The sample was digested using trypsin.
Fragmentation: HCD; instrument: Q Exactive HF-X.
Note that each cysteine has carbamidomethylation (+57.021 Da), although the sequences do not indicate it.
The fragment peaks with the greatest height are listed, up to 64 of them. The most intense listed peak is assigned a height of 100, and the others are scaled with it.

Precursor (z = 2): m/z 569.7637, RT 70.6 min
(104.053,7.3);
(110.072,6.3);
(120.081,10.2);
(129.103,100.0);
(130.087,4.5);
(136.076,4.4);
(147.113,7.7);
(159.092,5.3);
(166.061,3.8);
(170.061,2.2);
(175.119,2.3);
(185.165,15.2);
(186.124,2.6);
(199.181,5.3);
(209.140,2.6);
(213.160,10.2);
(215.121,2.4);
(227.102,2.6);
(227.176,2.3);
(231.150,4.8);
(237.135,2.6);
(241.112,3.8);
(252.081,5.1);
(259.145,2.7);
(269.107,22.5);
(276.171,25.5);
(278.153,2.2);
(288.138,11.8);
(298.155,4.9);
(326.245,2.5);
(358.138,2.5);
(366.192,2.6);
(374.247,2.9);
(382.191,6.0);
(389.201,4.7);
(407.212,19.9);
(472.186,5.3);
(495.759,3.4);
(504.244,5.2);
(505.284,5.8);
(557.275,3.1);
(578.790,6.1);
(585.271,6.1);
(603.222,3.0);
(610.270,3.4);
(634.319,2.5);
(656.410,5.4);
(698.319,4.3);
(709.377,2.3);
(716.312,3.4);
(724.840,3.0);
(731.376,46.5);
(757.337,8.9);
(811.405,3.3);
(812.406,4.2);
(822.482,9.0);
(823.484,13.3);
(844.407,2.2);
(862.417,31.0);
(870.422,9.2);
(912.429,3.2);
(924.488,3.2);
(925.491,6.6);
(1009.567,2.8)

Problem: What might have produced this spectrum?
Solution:
1. MHIFSMNMK [99%]

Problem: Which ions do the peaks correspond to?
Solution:
* 104.05 = immonium M
* 110.07 = immonium H
* 120.08 = immonium F
* 129.10 = y1-H2O
* 130.09 = y1-NH3
* 147.11 = y1
* 241.11 = a2
* 269.11 = b2
* 278.15 = y2
* 382.19 = b3
* 504.24 = y8(2+)
* 610.27 = y5
* 757.34 = y6
* 870.42 = y7
Further peaks fit a co-eluting peptide: FKMPEMNIK, charge 2, m/z 569.29; its peaks: b2 276.17, b3 407.21, y4 505.28, y5 634.32, y6 731.38, y7 862.42